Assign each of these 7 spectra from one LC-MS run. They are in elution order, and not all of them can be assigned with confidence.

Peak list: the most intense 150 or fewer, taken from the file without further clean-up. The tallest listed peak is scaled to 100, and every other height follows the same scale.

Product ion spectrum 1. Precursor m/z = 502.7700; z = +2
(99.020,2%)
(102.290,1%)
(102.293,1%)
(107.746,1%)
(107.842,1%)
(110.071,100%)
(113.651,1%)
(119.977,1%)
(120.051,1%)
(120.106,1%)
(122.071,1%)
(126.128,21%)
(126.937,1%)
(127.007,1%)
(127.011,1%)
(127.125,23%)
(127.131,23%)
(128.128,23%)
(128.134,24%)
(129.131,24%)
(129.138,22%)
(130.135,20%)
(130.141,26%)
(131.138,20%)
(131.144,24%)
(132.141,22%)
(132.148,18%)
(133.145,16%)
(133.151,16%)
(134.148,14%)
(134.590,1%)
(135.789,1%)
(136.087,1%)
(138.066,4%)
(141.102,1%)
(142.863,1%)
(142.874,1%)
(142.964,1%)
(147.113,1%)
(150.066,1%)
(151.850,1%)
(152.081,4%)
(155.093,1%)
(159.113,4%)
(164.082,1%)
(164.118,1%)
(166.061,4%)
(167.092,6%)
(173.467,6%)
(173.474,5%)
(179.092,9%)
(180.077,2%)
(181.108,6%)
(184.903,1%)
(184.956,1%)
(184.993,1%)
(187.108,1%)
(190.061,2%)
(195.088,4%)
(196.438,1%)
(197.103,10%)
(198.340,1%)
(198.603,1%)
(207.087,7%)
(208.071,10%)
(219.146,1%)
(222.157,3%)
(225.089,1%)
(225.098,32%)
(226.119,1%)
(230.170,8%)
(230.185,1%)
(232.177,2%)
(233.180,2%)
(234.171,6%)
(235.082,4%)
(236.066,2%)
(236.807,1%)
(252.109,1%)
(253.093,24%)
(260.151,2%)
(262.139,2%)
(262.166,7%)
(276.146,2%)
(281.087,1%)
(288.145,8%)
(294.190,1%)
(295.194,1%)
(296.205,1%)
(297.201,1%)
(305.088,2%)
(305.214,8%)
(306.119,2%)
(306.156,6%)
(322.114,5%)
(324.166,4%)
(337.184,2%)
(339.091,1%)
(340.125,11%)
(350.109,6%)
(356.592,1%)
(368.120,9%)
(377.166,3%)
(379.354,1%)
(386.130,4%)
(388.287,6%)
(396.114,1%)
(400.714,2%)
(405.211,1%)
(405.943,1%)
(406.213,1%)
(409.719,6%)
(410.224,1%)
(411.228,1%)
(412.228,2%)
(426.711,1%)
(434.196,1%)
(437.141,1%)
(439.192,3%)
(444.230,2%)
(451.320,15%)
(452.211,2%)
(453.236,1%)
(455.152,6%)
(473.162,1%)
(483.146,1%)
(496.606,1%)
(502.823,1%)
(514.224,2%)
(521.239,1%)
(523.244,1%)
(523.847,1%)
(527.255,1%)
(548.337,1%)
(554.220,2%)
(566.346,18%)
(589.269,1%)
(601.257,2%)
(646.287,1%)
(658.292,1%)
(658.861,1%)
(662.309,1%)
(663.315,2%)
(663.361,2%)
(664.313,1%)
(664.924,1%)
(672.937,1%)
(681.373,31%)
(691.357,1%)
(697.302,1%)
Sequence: no confident match

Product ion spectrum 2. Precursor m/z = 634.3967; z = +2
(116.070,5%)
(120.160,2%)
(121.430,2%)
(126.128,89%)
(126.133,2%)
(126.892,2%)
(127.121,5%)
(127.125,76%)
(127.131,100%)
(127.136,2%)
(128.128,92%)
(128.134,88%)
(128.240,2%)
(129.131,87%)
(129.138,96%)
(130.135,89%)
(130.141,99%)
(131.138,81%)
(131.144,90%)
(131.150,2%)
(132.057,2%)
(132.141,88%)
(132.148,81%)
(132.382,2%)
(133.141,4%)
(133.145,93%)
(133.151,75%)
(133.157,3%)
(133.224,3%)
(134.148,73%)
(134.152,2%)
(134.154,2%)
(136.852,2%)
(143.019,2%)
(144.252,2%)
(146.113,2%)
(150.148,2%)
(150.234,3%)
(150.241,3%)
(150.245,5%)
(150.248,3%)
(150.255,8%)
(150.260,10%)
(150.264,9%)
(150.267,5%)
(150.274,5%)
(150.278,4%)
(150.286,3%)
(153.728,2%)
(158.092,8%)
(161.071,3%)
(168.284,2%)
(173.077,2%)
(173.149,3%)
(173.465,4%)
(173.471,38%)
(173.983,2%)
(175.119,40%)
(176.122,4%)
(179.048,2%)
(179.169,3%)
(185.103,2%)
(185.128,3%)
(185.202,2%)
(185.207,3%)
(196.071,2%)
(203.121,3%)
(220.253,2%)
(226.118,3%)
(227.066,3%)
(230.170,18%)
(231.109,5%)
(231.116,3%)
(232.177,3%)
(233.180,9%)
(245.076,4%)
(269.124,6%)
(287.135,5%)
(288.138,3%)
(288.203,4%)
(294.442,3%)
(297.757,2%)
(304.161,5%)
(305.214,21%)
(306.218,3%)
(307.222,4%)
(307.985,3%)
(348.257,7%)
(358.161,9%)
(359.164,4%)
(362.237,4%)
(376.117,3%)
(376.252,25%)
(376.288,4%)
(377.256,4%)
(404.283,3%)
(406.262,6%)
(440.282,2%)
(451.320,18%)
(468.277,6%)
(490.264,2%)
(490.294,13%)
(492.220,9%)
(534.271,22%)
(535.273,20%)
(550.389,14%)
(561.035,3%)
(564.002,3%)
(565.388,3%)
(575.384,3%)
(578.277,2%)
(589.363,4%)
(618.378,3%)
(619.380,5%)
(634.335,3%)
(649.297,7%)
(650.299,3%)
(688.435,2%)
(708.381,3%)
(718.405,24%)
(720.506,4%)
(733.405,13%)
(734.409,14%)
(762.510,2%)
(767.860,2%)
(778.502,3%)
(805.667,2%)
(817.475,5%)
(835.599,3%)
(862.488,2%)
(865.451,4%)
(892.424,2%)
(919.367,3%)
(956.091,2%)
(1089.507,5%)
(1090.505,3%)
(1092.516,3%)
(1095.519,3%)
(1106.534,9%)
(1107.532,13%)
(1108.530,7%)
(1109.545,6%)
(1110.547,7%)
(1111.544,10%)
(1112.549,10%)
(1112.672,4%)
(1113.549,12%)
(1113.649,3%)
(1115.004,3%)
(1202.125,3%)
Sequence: [iTRAQ8plex]-AGADVVK[iTRAQ8plex] (confidence 50%)
Labelled peaks: 305.214: whole tag | 306.218: whole tag M+1 | 348.257: a1 | 376.252: b1 | 377.256: b1 M+1 | 451.320: y1 | 550.389: y2 | 718.405: b5 | 817.475: b6

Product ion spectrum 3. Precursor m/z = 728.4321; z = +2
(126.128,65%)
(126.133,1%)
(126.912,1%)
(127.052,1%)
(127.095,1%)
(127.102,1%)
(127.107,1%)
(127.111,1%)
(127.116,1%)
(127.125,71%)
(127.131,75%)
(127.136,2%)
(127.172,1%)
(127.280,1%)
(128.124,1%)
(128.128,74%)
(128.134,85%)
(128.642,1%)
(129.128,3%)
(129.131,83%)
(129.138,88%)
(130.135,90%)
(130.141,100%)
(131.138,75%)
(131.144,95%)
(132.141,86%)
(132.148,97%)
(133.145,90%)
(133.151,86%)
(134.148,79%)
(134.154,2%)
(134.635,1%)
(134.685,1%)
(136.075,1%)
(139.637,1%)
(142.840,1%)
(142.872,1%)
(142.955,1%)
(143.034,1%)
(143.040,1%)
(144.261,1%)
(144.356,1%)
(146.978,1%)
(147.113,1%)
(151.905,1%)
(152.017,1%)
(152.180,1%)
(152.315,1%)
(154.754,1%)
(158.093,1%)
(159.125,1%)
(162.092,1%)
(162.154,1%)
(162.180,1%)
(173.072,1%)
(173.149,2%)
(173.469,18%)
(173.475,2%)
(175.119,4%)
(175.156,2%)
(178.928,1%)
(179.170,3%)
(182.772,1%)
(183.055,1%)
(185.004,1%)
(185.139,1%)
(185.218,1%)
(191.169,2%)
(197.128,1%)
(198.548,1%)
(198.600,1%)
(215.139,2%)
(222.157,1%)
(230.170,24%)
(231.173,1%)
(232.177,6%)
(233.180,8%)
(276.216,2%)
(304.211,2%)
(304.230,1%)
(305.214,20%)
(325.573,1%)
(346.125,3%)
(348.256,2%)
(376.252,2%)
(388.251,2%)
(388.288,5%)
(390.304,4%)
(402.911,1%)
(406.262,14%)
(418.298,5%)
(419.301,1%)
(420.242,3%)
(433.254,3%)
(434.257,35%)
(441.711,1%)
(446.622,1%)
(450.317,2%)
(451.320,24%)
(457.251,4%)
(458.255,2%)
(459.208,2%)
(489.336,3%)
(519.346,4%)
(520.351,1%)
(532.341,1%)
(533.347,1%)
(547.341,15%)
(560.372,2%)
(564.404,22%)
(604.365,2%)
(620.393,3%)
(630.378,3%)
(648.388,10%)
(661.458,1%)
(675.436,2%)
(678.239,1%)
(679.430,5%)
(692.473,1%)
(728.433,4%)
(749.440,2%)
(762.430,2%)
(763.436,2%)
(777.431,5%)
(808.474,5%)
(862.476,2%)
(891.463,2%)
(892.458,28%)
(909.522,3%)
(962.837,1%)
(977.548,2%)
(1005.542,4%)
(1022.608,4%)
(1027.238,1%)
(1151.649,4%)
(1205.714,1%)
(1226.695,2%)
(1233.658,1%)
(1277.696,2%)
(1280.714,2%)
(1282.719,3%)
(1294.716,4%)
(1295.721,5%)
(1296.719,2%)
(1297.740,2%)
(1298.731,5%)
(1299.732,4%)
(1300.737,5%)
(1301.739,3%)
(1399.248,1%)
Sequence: [iTRAQ8plex]-ELTEDLK[iTRAQ8plex] (confidence 90%)
Elemental formula: C50[13C]14H110N14[15N]2O21
Precursor mass error: +3.8 ppm
Explained intensity: 12%
Labelled peaks: 305.214: whole tag | 406.262: a1 | 434.257: b1 | 451.320: y1 | 519.346: a2 | 520.351: a2 M+1 | 547.341: b2 | 564.404: y2 | 620.393: a3 | 630.378: b3-H2O | 648.388: b3 | 679.430: y3 | 728.433: precursor^2 | 749.440: a4 | 777.431: b4 | 808.474: y4 | 892.458: b5 | 909.522: y5 | 977.548: a6 | 1005.542: b6 | 1022.608: y6

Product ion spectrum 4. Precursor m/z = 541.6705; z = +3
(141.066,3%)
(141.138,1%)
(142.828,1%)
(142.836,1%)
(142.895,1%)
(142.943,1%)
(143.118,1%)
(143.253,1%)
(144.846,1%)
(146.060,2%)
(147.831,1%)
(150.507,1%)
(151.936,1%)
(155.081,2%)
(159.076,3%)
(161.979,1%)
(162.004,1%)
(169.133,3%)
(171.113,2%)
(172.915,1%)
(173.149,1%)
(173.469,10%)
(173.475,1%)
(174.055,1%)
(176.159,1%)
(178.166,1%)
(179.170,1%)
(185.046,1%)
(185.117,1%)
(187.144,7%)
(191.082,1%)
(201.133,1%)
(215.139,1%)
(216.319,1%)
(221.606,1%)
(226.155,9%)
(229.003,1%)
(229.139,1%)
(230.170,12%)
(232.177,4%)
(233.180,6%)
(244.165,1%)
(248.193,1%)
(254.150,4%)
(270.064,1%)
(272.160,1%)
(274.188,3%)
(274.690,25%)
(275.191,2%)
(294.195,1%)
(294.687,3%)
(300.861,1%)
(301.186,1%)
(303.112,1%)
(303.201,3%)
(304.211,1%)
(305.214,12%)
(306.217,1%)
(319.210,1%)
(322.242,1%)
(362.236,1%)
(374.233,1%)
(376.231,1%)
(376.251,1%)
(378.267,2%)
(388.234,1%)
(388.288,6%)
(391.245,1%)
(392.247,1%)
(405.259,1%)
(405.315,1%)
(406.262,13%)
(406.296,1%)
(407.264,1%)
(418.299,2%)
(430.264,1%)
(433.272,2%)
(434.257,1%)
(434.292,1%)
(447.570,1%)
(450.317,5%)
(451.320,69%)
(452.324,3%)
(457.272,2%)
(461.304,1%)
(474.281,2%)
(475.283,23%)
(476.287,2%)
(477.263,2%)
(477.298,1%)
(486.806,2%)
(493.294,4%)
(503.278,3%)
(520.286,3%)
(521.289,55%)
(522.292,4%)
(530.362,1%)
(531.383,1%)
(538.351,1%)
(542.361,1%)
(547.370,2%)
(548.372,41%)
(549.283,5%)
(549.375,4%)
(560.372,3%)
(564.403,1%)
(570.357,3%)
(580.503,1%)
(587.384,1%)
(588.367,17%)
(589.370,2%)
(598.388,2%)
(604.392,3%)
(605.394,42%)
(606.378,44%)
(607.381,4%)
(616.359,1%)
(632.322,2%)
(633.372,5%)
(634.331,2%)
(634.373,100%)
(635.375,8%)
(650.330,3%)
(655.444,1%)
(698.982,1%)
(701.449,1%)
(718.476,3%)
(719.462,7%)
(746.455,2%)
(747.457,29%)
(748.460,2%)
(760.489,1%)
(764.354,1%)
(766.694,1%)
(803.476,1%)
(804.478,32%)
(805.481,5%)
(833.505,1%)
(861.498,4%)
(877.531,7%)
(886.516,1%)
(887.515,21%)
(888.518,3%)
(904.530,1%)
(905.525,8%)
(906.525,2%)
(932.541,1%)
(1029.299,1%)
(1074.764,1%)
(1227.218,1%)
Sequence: [iTRAQ8plex]-TSIDILQPK[iTRAQ8plex] (confidence 45%); or [iTRAQ8plex]-TSIIDLQPK[iTRAQ8plex] (confidence 15%)
These differ by one swap of neighbours.
Labelled peaks under the best match: 274.690: y2^2 | 275.191: y2^2 M+1 | 305.214: whole tag | 306.217: whole tag M+1 | 378.267: a1 | 406.262: b1 | 407.264: b1 M+1 | 434.292: y1-NH3 | 451.320: y1 | 452.324: y1 M+1 | 475.283: b2-H2O | 476.287: b2-H2O M+1 | 477.298: b2-H2O M+2 | 493.294: b2 | 530.362: y2-H2O | 548.372: y2 | 549.375: y2 M+1 | 588.367: b3-H2O | 589.370: b3-H2O M+1 | 606.378: b3 | 607.381: b3 M+1

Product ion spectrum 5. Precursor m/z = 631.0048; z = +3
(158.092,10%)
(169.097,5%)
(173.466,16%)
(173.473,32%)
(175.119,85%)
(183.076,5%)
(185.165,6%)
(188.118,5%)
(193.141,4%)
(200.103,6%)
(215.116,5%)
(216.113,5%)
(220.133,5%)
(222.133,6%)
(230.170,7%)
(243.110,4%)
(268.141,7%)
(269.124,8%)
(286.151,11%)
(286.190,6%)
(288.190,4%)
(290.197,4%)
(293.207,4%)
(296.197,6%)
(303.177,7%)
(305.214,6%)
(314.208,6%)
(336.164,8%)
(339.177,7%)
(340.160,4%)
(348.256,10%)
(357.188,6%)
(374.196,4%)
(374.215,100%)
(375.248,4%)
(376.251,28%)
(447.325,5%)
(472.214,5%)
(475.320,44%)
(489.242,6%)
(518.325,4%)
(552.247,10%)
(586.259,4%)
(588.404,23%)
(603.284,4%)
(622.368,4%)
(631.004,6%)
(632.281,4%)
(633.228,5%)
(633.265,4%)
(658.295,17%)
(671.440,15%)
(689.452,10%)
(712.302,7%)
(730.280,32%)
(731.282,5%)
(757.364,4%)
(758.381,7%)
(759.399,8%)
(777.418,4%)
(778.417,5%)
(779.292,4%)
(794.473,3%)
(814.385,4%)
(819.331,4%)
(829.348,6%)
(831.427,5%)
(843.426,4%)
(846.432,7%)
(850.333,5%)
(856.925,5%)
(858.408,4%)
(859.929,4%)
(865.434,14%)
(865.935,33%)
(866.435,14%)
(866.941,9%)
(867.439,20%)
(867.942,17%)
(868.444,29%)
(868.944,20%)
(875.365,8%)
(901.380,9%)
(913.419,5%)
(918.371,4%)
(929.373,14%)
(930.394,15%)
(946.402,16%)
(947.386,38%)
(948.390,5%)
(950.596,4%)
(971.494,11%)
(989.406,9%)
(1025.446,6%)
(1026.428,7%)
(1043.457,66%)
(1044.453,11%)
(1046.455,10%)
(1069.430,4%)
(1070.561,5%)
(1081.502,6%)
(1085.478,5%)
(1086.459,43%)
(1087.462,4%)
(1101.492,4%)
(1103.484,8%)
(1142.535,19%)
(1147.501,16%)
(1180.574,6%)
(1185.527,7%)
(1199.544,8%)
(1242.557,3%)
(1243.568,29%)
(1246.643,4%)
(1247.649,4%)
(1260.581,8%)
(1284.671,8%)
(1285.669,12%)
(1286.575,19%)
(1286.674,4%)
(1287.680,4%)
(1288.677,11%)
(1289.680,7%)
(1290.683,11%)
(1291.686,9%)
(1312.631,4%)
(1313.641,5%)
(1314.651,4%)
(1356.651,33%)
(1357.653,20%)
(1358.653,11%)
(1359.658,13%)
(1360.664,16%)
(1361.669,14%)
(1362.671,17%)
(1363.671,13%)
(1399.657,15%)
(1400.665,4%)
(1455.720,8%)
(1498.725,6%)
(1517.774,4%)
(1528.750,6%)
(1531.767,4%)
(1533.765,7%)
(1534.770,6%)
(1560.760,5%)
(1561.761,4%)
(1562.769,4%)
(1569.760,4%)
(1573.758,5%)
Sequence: no reliable match

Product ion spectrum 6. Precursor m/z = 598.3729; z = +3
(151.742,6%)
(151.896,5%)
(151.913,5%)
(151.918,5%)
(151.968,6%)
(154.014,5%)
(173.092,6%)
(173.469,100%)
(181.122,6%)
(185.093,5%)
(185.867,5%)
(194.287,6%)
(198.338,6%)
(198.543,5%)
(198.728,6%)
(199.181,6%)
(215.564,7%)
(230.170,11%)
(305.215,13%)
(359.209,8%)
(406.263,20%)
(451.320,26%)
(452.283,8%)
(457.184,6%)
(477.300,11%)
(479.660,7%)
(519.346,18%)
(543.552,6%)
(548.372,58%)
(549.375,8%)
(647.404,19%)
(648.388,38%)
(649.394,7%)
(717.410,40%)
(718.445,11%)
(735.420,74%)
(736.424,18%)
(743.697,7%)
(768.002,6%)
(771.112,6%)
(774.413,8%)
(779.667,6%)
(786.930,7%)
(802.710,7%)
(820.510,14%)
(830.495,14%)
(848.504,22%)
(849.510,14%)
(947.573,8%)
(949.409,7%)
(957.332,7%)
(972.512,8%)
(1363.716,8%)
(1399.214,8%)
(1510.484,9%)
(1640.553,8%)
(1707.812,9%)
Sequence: [iTRAQ8plex]-TIESIVNLAPK[iTRAQ8plex] (confidence 98%)
Elemental formula: C67[13C]14H141N19[15N]2O23
Precursor mass error: +2.7 ppm
Explained intensity: 50%
Labelled peaks: 305.215: whole tag | 406.263: b1 | 451.320: y1 | 519.346: b2 | 548.372: y2 | 549.375: y2 M+1 | 648.388: b3 | 649.394: b3 M+1 | 717.410: b4-H2O | 735.420: b4 | 736.424: b4 M+1 | 820.510: a5 | 830.495: b5-H2O | 848.504: b5 | 849.510: b5 M+1 | 947.573: b6

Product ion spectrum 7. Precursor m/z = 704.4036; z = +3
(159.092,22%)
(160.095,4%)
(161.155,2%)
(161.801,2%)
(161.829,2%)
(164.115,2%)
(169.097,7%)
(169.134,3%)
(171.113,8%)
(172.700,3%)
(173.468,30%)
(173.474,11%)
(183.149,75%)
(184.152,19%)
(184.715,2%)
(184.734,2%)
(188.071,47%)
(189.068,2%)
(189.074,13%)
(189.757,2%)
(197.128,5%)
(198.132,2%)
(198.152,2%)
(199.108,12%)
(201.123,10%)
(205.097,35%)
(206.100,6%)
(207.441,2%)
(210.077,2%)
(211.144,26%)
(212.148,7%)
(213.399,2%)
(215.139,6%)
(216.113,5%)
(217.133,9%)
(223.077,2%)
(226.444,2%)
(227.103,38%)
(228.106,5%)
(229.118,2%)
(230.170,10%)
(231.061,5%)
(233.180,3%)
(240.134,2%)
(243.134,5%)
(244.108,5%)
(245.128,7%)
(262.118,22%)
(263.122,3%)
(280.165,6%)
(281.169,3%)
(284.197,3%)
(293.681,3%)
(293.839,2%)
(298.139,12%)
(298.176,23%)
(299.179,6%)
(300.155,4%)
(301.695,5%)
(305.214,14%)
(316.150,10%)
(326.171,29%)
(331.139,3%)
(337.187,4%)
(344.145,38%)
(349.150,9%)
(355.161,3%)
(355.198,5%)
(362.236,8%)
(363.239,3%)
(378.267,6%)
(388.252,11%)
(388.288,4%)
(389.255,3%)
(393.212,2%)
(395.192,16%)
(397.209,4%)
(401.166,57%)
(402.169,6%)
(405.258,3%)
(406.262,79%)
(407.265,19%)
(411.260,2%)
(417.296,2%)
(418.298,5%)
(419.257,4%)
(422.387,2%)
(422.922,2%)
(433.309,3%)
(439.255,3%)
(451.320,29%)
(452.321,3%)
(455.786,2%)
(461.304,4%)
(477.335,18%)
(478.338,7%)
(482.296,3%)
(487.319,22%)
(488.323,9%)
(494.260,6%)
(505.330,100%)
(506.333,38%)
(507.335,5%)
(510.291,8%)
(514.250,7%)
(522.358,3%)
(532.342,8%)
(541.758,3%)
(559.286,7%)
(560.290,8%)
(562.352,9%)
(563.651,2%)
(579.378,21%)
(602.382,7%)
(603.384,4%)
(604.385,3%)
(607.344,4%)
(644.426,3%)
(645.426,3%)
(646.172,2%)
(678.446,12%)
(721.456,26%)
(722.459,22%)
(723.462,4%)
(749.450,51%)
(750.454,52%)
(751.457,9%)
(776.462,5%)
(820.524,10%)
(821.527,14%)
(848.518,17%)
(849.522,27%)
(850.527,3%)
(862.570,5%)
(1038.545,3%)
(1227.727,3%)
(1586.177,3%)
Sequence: unidentified

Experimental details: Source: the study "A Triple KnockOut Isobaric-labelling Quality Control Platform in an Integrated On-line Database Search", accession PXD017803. Sample organism: Saccharomyces cerevisiae. The study presents a quality control platform for isobaric-tag (TMTpro) quantification built on a Triple Knock-Out yeast digest standard, in which knockout channels reveal ratio compression from ion interference. Labelled standard digests are acquired with different acquisition methods to compare interference and instrument performance. The protease here was trypsin. The method of fragmentation was HCD.